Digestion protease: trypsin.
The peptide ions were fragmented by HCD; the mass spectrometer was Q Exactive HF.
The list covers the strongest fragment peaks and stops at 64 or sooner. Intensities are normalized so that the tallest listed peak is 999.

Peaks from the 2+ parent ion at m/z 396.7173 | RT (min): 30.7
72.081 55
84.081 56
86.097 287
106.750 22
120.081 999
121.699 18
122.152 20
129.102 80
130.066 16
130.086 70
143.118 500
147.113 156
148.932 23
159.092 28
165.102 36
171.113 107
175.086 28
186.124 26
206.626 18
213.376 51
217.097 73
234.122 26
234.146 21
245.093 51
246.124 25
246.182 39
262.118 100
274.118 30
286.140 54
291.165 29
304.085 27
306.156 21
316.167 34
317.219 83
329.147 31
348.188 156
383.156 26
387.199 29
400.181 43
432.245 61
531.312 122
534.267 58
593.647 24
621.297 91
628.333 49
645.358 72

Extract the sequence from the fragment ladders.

Converting the precursor at m/z 396.7173 (2+) to neutral mass gives 791.420 Da.

y ions: C-terminus first, starting mass water plus a proton (19.018):
y1 147.113: +128.095 = K
y2 246.182: +99.069 = V
y3 317.219: +71.037 = A
y4 432.245: +115.026 = D
y5 531.312: +99.067 = V
y6 645.358: +114.046 = N
Subtract the last y ion from the whole peptide (MH+): 147.07 = F

Peptide matched to the spectrum: FNVDAVK, computed mass 791.418 Da.

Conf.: 99%
Peak annotations: y1 (147.11); y2 (246.18); y3 (317.22); y4 (432.25); y5 (531.31); y6 (645.36); b2 (262.12); y1-H2O (129.10); y1-NH3 (130.09); y6-NH3 (628.33); b2-NH3 (245.09); a2 (234.12); VDA internal (286.14); NVD internal (329.15); NVDA internal (400.18); immonium V (72.08); immonium K-NH3 (84.08); immonium F (120.08)
Apparently also in the isolation window: GLSWGGSK [z=2] - b2 (171.11); y2 (234.15); y3 (291.17); y4 (348.19); y5 (534.27); y6 (621.30)